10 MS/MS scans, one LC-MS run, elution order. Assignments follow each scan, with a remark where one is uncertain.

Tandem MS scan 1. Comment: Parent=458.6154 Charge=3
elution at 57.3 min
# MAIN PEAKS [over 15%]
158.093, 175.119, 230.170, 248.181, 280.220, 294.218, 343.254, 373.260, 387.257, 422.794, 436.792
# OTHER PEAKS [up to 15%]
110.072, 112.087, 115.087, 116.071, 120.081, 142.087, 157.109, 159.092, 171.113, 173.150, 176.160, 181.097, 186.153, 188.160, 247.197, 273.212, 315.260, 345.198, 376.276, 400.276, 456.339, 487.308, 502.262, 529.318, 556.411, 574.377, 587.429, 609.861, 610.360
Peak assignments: 175.119 (y(1)+), 502.262 (y(4)+), 587.429 (b(1)+), 294.218 (b(1)++), 387.257 (b(2)++), 436.792 (b(3)++), 157.109 (y(1)-H2O+), 158.093 (y(1)-NH3+), 112.087 (imm. R-NH3), 159.092 (imm. W), 230.170 (cleaved tag)
Proposed peptide: [TMT6plex]-K[TMT6plex]WVPTER
Chance of being right: 40%
Measured neutral mass: 1372.824 Da

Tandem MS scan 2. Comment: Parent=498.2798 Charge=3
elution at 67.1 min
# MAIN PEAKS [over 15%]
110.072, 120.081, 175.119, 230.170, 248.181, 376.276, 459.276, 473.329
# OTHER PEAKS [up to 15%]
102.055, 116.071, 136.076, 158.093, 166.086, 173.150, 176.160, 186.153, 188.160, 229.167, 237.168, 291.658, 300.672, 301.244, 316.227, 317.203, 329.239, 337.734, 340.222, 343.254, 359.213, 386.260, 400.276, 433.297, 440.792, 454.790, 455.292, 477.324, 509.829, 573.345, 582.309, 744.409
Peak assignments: none
Proposed peptide: unassigned
Measured neutral mass: 1491.818 Da

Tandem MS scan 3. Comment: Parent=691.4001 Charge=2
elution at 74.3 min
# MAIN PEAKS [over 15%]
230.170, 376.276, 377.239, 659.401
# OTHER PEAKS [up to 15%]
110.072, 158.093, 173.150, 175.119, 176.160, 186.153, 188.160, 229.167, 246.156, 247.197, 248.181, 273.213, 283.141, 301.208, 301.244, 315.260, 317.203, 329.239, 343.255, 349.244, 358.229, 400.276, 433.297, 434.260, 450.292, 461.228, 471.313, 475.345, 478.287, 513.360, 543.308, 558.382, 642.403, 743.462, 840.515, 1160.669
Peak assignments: 376.276 (y(1)+), 475.345 (y(2)+), 377.239 (b(1)+), 478.287 (b(2)+), 558.382 (y(3)-CH4SO+), 743.462 (y(5)-CH4SO+), 840.515 (y(6)-CH4SO+), 349.244 (a(1)+), 450.292 (a(2)+), 659.401 (precursor-CH4SO++), 283.141 (internal PGQ), 230.170 (cleaved tag)
Proposed peptide: [TMT6plex]-FTPGQM[Oxidation]VK[TMT6plex]
Chance of being right: 55%
Measured neutral mass: 1380.786 Da

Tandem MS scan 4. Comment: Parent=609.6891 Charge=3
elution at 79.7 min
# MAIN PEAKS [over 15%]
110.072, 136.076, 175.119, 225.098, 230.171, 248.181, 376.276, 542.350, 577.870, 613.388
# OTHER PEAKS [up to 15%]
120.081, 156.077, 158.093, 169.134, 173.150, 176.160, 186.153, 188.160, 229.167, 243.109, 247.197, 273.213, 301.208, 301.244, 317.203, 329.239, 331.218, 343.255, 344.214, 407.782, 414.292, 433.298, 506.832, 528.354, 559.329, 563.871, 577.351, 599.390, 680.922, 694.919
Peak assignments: 243.109 (y(2)+), 344.214 (b(1)+), 407.782 (b(3)++), 506.832 (b(5)++), 542.350 (b(6)++), 577.870 (b(7)++), 613.388 (b(8)++), 694.919 (b(9)++), 225.098 (y(2)-H2O+), 110.072 (imm. H), 136.076 (imm. Y), 230.171 (cleaved tag)
Proposed peptide: [TMT6plex]-NIK[TMT6plex]PTAAAYPVHS
Chance of being right: 80%
Measured neutral mass: 1826.045 Da

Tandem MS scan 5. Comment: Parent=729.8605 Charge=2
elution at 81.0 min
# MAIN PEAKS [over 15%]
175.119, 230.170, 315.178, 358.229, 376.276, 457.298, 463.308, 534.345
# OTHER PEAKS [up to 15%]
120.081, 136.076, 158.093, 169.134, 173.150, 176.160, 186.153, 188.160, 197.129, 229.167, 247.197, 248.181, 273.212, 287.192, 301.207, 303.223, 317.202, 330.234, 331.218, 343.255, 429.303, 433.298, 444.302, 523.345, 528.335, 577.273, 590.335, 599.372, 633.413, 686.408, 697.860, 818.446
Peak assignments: 175.119 (y(1)+), 331.218 (b(1)+), 590.335 (b(4)+), 818.446 (b(6)+), 158.093 (y(1)-NH3+), 315.178 (y(3)-CH4SO+), 577.273 (y(5)-CH4SO+), 303.223 (a(1)+), 697.860 (precursor-CH4SO++), 120.081 (imm. F), 230.170 (cleaved tag)
Proposed peptide: [TMT6plex]-TGTTLDFDGM[Oxidation]R
Chance of being right: 75%
Measured neutral mass: 1457.706 Da

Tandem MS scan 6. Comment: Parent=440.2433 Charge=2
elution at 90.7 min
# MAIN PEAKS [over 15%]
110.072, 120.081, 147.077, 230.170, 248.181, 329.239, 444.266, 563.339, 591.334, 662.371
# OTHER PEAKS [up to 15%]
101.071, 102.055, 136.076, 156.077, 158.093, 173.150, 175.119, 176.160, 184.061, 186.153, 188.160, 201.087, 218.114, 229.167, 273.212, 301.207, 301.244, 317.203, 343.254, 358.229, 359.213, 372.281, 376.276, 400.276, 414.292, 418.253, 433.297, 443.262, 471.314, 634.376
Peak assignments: none
Proposed peptide: no confident match
Measured neutral mass: 878.472 Da

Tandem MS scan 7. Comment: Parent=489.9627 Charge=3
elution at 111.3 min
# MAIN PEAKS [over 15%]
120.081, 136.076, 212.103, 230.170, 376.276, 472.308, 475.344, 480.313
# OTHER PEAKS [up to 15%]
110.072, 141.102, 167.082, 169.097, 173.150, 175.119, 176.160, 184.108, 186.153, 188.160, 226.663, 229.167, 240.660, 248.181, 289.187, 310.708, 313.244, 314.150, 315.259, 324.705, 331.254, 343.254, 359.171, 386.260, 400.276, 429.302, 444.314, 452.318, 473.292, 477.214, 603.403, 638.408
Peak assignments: none
Proposed peptide: no confident match
Measured neutral mass: 1466.866 Da

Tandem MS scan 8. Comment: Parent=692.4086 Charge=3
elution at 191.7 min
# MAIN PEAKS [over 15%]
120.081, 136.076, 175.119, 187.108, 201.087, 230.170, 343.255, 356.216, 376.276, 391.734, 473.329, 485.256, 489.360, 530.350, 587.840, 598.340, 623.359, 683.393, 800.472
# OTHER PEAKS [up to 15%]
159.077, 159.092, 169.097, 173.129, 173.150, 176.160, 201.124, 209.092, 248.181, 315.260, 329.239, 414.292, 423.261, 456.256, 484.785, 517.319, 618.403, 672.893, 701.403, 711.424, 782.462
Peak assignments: 376.276 (y(1)+), 489.360 (y(2)+), 618.403 (y(3)+), 517.319 (b(3)+), 701.403 (b(5)+), 800.472 (b(6)+), 683.393 (b(5)-H2O+), 782.462 (b(6)-H2O+), 230.170 (cleaved tag)
Proposed peptide: [TMT6plex]-SLSPSVVSALSAEEIK[TMT6plex]
Chance of being right: 90%
Mods: a TMT 6/10/11-plex tag on the N-terminus and a TMT 6/10/11-plex tag on K16; Measured neutral mass: 2074.204 Da; Order taken from the database: S1-S3, P4-S5, V7-E13

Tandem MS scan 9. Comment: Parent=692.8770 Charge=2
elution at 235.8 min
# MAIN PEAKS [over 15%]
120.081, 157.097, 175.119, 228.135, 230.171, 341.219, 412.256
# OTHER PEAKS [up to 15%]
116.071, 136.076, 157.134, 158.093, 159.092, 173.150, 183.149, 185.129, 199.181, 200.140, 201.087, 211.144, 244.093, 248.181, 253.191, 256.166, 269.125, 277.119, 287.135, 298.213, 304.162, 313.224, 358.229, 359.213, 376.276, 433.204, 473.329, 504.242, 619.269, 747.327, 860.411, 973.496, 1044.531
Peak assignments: none
Proposed peptide: no peptide assigned
Measured neutral mass: 1383.739 Da

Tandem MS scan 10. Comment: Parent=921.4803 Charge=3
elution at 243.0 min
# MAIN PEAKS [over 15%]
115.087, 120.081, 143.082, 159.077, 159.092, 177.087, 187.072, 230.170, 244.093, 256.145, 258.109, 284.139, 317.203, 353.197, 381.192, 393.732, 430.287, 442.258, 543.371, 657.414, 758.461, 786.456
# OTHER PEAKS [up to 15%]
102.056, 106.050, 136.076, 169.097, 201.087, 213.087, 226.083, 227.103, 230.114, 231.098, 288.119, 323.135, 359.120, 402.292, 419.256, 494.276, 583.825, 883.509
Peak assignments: none
Proposed peptide: none found
Measured neutral mass: 2761.419 Da

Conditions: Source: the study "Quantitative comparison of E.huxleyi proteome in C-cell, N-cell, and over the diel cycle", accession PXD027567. Sample: Emiliania huxleyi. The digestion used trypsin. The instrument was Q Exactive HF, and the fragmentation method was HCD.